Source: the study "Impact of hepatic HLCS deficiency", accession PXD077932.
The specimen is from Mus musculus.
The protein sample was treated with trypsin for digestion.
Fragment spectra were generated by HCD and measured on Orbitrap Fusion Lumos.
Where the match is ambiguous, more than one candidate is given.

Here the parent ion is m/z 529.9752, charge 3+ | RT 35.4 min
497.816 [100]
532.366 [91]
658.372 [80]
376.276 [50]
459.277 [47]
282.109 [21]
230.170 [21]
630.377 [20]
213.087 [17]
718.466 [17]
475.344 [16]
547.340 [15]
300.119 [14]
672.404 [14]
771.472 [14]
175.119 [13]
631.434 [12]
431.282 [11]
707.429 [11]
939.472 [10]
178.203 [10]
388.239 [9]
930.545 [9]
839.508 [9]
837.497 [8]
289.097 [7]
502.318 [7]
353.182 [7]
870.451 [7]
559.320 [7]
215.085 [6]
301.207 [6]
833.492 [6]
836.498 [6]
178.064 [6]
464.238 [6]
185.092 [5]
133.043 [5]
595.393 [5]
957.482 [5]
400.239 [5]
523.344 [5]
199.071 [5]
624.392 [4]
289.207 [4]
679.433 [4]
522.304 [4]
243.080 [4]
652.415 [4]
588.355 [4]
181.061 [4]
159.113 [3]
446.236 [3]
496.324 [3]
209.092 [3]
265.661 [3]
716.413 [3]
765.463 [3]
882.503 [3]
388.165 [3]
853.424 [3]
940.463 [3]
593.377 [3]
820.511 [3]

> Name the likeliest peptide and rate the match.
[+229.1629]-ASAAQPDSVGVK[+229.1629] (confidence 99%)

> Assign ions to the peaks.
185.092 [int PD-CO] | 213.087 [int PD] | 230.170 [tag ion] | 282.109 [int PDS-H2O] | 300.119 [int PDS] | 301.207 [b1] | 376.276 [y1] | 388.239 [b2] | 431.282 [a3] | 459.277 [b3] | 475.344 [y2] | 532.366 [y3] | 630.377 [a5] | 631.434 [y4] | 658.372 [b5] | 718.466 [y5] | 833.492 [y6] | 853.424 [b7-NH3] | 870.451 [b7] | 930.545 [y7] | 939.472 [b8-H2O] | 940.463 [b8-NH3] | 957.482 [b8]

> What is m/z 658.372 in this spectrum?
At m/z 658.372: b5, corresponding to the first 5 residues (ASAAQ), charge 1+.